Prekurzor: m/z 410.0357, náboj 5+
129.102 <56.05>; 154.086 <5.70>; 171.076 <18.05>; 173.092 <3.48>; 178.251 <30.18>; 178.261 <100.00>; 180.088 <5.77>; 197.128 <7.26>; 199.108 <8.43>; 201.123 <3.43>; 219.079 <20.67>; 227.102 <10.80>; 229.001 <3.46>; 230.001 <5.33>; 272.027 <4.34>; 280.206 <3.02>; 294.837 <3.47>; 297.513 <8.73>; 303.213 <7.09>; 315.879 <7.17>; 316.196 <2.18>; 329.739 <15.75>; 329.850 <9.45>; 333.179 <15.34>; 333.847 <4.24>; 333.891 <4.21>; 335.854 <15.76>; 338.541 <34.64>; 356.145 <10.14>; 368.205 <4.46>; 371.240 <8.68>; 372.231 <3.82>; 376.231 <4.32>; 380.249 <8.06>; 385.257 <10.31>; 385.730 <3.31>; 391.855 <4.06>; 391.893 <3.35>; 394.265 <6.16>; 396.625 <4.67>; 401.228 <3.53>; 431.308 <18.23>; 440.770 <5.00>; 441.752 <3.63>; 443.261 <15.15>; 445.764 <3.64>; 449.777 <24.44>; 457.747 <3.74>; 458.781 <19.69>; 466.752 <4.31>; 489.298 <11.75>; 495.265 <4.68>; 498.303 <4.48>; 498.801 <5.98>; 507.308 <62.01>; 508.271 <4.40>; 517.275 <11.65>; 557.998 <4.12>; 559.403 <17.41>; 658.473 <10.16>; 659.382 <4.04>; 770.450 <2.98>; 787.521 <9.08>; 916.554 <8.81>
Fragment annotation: 303.213 y2; 431.308 y3; 559.403 y4; 280.206 y4²⁺; 658.473 y5; 329.739 y5²⁺; 787.521 y6; 394.265 y6²⁺; 916.554 y7; 458.781 y7²⁺; 507.308 y8²⁺; 338.541 y8³⁺; 557.998 y14³⁺; 466.752 b8²⁺; 517.275 b9²⁺; 129.102 y1-H2O; 385.257 y6-H2O²⁺; 449.777 y7-H2O²⁺; 498.303 y8-H2O²⁺; 498.801 y8-NH3²⁺; 457.747 b8-H2O²⁺; 508.271 b9-H2O²⁺; 219.079 a2; 199.108 internal TP; 227.102 internal PE; 356.145 internal PEE
Interpretation: DMKVRKSSTPEEVKKRK 99%
Mods: none
Mass error: +0.3 ppm
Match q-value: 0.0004
From protein: Cofilin-1 (CFL1, P23528)
Residues: 17-33
Precursor neutral mass: 2045.142 Da

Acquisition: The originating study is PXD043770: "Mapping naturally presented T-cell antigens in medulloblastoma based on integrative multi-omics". Species sampled: Homo sapiens. Sample details: material: brain tumor tissue; clinical group: medulloblastoma; extract: HLA class II immunoprecipitation (Tü39 and L243). Protease digestion: not performed. Instrument: Orbitrap Fusion Lumos (fragmentation by HCD).